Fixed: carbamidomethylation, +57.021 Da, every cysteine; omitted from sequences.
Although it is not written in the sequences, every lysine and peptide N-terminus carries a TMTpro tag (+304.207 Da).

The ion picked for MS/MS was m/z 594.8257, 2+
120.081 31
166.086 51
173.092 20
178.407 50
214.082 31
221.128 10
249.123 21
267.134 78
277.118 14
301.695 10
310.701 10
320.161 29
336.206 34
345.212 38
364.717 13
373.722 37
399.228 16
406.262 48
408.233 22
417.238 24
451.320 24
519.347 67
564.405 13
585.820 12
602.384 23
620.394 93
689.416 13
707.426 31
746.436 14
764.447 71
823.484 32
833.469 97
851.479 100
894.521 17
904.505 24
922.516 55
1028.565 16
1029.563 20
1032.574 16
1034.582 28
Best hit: TLTSGSATF
Match confidence: confident, 99%
Runners-up: none
Formula: C46[13C]7H86N10[15N]2O18 | Cleavages seen: 8 of 8 | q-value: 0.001 | From protein: Ribosome-releasing factor 2, mitochondrial (GFM2, Q969S9) | Organism: Homo sapiens | Measured neutral mass: 1187.637 Da | Cleavage: one end was not made by the enzyme | Order not shown by the fragments: none
What each peak is: b6 851.479; b6-H2O 833.469; b3 620.394; y2 267.134; b5 764.447; b2 519.347; b7 922.516; y1 166.086; b1 406.262; a6 823.484; b4 707.426; F immonium 120.081; y3-H2O 320.161; b7-H2O 904.505; b3-H2O 602.384; y2-H2O 249.123; internal AT 173.092; a7 894.521; b5-H2O 746.436; b4-H2O 689.416; p-H2O++ 585.820

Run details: Sample species: Homo sapiens. Sample details: strain: HCT116; material: cell lysate; extract: soluble fraction after 48-58 °C heat gradient; multiplexed treatments: water control, O-acetyl-ADP-ribose, ADP-ribose, nicotinamide, NAD, AMP (1 mM each). Proteins were subjected to digestion with trypsin. Fragmentation by HCD; spectra measured on Orbitrap Fusion Lumos.